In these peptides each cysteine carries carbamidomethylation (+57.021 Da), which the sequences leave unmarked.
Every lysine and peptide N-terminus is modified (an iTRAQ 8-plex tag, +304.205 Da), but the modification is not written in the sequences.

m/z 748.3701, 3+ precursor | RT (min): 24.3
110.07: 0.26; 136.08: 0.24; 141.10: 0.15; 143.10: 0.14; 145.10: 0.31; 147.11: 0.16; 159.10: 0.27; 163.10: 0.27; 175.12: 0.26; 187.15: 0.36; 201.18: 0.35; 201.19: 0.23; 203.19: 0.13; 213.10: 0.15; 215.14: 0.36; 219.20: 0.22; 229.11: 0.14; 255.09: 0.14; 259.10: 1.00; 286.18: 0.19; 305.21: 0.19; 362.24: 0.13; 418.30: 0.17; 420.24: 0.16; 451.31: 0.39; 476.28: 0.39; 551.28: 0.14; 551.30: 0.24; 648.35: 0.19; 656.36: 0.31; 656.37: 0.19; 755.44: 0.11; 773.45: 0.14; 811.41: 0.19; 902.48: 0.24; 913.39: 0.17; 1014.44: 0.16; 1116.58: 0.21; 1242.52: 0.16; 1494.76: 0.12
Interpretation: GNPTVEVDLTCSDGTFAR
Assignment confidence: 99%
Mods: only the fixed ones; Chemical formula: C87[13C]7H151N26[15N]O34S; Mass error: +1.9 ppm; Backbone bonds with an ion: 10 of 17; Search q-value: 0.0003; Measured neutral mass: 2242.088 Da; Order not shown by the fragments: P3-V5, C11-D13, G14-A17
Ion assignments: 175.12 y1, 551.30 y5, 913.39 y8, 1014.44 y9, 1242.52 y11, 362.24 b1, 476.28 b2, 773.45 b5, 902.48 b6, 1116.58 b8, 656.37 b4-H2O, 755.44 b5-H2O, 305.21 tag ion

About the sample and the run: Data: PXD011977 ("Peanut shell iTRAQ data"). Material from Arachis hypogaea was analysed. Experimental condition: run type: fraction series; material: shell; extract: high-pH reversed-phase peptide fraction; itraq channels: mixed treatment conditions. Cleavage enzyme: trypsin. Measured on TripleTOF 5600.